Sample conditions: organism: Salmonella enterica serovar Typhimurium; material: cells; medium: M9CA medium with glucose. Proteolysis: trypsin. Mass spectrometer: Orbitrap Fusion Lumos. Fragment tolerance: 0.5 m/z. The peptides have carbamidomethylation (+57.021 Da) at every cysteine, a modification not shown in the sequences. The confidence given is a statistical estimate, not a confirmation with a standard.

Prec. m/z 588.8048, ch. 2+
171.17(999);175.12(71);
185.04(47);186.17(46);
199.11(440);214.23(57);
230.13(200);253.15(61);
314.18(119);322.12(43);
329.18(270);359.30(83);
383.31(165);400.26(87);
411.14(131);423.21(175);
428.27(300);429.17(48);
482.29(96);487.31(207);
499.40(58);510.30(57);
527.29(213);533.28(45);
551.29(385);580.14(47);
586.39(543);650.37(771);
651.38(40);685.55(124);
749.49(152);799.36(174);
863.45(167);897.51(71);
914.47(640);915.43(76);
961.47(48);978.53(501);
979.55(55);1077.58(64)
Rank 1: VVDNVVQTM[Oxidation]R [confident, 99%]
Elemental formula: C48H85N15O17S | Mass error: -1.5 ppm | Intensity explained: 63% | Cleavages seen: 9 of 9 | Precursor neutral mass: 1175.595 Da | Residues whose order the peaks leave open: none
Fragment ions: 171.17 -> a2, 175.12 -> y1, 199.11 -> b2, 314.18 -> b3, 322.12 -> y2, 400.26 -> a4, 411.14 -> b4-NH3, 423.21 -> y3, 428.27 -> b4, 429.17 -> b4 13C, 499.40 -> a5, 510.30 -> b5-NH3, 527.29 -> b5, 533.28 -> y4-H2O, 551.29 -> y4, 650.37 -> y5, 651.38 -> y5 13C, 749.49 -> y6, 863.45 -> y7, 961.47 -> y8-NH3, 978.53 -> y8, 979.55 -> y8 13C, 1077.58 -> y9